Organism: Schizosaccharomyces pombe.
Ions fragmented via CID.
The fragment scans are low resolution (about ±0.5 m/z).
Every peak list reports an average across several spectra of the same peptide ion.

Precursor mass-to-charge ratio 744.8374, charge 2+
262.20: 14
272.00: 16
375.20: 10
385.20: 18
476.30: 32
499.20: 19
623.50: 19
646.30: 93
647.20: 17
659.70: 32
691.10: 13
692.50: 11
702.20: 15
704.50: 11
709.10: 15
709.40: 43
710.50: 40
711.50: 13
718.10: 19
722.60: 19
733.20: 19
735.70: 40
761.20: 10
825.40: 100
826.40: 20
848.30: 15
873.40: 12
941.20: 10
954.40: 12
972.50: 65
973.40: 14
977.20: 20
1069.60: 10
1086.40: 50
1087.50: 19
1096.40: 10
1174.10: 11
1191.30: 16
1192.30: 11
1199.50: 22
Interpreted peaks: 476.30 y4+, 623.50 y5+ +F, 825.40 y7+ +DS, 972.50 y8+ +F, 1086.40 y9+ +N, 1199.50 y10+ +L, 954.40 y8-H2O+, 1069.60 y9-NH3+, 272.00 b2-H2O+, 385.20 b3-H2O+, 499.20 b4-H2O+, 646.30 b5-H2O+, 761.20 b6-H2O+, 848.30 b7-H2O+, 1096.40 b9-H2O+, 262.20 y2+ or a2+, 375.20 y3+ or a3+, 735.70 p-H2O++, 826.40 y7+ 13C, 973.40 y8+ 13C, 1087.50 y9+ 13C
Possible peptides:
- EC[+57.0215]LNFDSFTLDK (0.99)
Mods: carbamidomethylation on C2 | Molecular formula: C65H97N15O23S | Calculated monoisotopic mass: 1487.6602 Da | From protein: NAD/NADP-dependent indole-3-acetaldehyde reductase (SPAC19G12.09, O13848) | Residues whose order the peaks leave open: E1-C2, D6-S7, T9-K12